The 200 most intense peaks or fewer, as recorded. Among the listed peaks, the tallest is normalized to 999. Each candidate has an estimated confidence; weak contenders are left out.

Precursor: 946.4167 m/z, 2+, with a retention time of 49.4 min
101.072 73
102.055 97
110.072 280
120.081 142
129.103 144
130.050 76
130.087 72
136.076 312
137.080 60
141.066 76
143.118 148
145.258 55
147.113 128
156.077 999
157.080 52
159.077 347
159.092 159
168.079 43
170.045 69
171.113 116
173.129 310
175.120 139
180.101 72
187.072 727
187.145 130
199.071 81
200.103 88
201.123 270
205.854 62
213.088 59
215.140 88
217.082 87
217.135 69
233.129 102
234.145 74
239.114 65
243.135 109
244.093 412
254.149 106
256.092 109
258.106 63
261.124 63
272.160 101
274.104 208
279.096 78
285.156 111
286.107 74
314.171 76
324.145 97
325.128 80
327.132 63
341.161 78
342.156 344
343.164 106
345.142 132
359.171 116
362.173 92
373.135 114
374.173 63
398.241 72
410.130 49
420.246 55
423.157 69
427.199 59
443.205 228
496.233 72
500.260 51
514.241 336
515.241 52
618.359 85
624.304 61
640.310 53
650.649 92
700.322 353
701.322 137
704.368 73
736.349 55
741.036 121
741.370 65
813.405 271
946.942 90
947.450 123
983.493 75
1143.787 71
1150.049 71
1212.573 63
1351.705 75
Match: DAGESGYDNGIIWATWH
Confidence: confident, 99%
Alternative assignments: nothing close
Chemical formula: C85H114N22O28
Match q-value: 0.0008
Precursor neutral mass: 1890.819 Da
Termini: one end was not made by the enzyme
Residues the ladder does not order: D1-A2, S5-Y7, D8-I11
Fragment ions: y1 (156.077); y2 (342.156); y3 (443.205); y4 (514.241); y5 (700.322); y6 (813.405); y10 (1212.573); b2 (187.072); b3 (244.093); b4 (373.135); y2-18 (324.145); y4-18 (496.233); a2 (159.077); a4 (345.142); GI-28 internal (143.118); GI internal (171.113); ES-18 internal (199.071); ES internal (217.082); GES-18 internal (256.092); AGE internal (258.106); GES internal (274.104); YD internal (279.096); NGI internal (285.156); WAT-18 internal (341.161); WAT internal (359.171); NGII internal (398.241); E immonium (102.055); H immonium (110.072); Y immonium (136.076); W immonium (159.092); Y immonium M+1 (137.080); y1 M+1 (157.080); y4 M+1 (515.241); y5 M+1 (701.322)

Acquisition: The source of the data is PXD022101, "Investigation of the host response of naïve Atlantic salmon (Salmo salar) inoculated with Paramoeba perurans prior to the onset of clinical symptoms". The sample analysed here came from Salmo salar. Experimental condition: material: blood serum. The protease used was trypsin. Precursors were fragmented using HCD; instrument: Q Exactive.